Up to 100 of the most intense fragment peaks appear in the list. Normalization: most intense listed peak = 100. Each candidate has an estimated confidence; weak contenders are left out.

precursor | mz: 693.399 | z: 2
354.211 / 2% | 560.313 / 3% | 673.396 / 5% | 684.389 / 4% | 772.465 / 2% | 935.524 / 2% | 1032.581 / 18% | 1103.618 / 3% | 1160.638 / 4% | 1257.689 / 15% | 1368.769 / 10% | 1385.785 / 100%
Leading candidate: KPGAPYVLSLANR, 90%; KPGAPYVLSIANR, 10%
Chemical formula: C63H104N18O17; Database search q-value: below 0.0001; Measured neutral mass: 1384.783 Da
Annotated peaks, assuming the first: {"y5": 560.313, "y6": 673.396, "y7": 772.465, "y8": 935.524, "y9": 1032.581, "y10": 1103.618, "y11": 1160.638, "y12": 1257.689, "b4": 354.211, "prec-H2O^2": 684.389, "prec": 1385.785}

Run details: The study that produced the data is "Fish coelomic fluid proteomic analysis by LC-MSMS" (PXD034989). The protease used was trypsin. Measured on timsTOF Pro.